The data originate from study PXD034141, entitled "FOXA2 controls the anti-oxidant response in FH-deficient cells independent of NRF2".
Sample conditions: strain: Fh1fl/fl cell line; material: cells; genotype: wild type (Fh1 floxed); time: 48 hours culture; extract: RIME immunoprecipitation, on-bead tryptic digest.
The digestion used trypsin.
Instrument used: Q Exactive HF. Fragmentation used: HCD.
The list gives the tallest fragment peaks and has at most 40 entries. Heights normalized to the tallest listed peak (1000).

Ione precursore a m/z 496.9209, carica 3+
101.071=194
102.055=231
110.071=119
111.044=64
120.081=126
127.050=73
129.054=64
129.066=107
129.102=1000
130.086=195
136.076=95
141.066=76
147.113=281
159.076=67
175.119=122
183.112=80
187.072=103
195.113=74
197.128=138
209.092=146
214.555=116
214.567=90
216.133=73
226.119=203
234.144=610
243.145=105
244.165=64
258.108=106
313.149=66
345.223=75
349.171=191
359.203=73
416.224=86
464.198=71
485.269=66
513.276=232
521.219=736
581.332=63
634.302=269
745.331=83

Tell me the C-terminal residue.
Lysine (K)

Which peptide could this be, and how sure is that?
LNKELEQIGDDSK
Match confidence: very high, 99%

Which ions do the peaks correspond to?
101.071 Imm-Q, 102.055 Imm-E, 129.102 y1-H2O, 130.086 y1-NH3, 147.113 y1, 216.133 y2-H2O, 234.144 y2, 243.145 internal NK, 258.108 internal EQ, 349.171 y3, 464.198 y4, 485.269 b4, 521.219 y5, 581.332 b5-NH3, 634.302 y6, 745.331 y7-NH3

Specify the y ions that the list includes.
y1, y2, y3, y4, y5 and y6.

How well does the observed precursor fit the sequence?
Calculated m/z 496.9229 implies an error of -3.9 ppm.